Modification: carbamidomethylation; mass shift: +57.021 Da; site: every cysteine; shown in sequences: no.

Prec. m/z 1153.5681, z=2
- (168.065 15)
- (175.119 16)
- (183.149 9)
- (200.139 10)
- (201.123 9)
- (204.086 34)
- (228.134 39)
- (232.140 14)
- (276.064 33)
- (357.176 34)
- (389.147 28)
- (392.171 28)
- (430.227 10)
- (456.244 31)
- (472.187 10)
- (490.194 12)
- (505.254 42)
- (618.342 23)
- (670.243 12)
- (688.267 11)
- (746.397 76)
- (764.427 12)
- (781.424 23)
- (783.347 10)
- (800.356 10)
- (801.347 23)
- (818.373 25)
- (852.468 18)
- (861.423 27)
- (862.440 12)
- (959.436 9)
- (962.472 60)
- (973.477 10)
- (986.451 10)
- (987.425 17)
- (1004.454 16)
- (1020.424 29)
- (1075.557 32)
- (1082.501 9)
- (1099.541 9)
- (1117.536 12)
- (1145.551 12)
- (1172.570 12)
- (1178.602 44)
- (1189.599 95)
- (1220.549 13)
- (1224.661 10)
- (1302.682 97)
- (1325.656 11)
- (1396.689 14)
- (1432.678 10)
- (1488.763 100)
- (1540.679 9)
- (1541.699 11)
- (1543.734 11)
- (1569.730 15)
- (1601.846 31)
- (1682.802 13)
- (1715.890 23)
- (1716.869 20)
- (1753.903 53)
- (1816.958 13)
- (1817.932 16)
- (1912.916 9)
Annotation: {"y(1)": 175.119, "NL-28 internal": 200.139, "NL internal": 228.134, "y(2)": 232.140, "b(2)": 276.064, "DGAI internal": 357.176, "b(3)": 389.147, "y(3)": 392.171, "LTTN internal": 430.227, "b(4)-18": 472.187, "b(4)": 490.194, "y(4)": 505.254, "y(5)": 618.342, "b(6)-17": 688.267, "y(7)": 746.397, "b(7)-18": 800.356, "b(7)-17": 801.347, "b(7)": 818.373, "y(8)": 861.423, "y(9)": 962.472, "b(8)-17": 987.425, "b(8)": 1004.454, "y(10)": 1075.557, "b(9)": 1117.536, "y(11)-17": 1172.570, "y(11)": 1189.599, "y(12)": 1302.682, "y(13)": 1488.763, "y(14)": 1601.846, "y(15)": 1715.890}
Peptide: CDLTTNLWLNLTDGAILCGR - 99%
Monoisotopic mass: 2305.1195 Da | Intensity explained: 64% | Source protein: Ubiquitin carboxyl-terminal hydrolase (100122689, A0A7M7TC85) | Protein's organism: Nasonia vitripennis | Measured neutral mass: 2305.122 Da | Order not fixed by the main ion series: C1-D2, G14-A15

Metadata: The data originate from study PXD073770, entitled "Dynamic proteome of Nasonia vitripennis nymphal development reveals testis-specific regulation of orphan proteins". In terms of species, the sample is from Nasonia vitripennis. The peptides come from proteins digested with trypsin. Recorded on Q Exactive HF.